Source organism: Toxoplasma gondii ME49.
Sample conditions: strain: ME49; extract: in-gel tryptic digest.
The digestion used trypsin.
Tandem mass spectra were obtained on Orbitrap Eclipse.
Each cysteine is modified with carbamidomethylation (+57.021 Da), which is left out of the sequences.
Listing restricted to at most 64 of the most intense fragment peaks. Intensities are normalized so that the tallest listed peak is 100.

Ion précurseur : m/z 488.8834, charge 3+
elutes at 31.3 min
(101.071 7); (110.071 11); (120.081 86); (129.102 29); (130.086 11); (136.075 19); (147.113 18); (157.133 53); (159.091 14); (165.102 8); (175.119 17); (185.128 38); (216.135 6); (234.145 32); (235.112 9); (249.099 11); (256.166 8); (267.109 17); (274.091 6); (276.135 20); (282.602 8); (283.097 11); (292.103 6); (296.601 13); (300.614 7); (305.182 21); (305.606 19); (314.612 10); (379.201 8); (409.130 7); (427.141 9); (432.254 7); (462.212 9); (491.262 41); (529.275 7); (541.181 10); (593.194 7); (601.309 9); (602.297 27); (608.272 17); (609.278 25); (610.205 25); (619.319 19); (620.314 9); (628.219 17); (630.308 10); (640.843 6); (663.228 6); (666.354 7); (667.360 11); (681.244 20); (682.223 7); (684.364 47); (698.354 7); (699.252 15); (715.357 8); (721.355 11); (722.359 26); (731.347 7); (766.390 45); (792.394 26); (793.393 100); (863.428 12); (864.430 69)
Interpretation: EHCNSAFQWASK 0.99
Formula: C63H89N19O20S
Explained intensity: 47%
Backbone bonds with an ion: 10 of 11
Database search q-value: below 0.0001
Source protein: Translation elongation factor 2 family protein, putative (TGME49_205470, S8F5K7)
Location: 771-782
Neutral mass: 1463.628 Da
Stretches of unproven order: E1-H2
Annotated peaks:
120.081	F immonium
766.390	y6
491.262	y4
234.145	y2
129.102	y1-H2O
602.297	y5-NH3
610.205	b5-H2O
305.182	y3
276.135	internal FQ
681.244	b6-H2O
619.319	y5
305.606	b5-H2O^2
147.113	y1
628.219	b5
267.109	b2
699.252	b6
159.091	W immonium
110.071	H immonium
249.099	b2-H2O
130.086	y1-NH3
541.181	b4
314.612	b5^2
462.212	internal FQW
601.309	y5-H2O
427.141	b3
409.130	b3-H2O
682.223	b6-NH3
101.071	Q immonium
216.135	y2-H2O
Apparently also in the isolation window: LAAINDTMK (2+, m/z 488.76): b2 185.128, b3 256.166, y3 379.201, y5 608.272, y6 721.355, y7 792.394, y8 863.428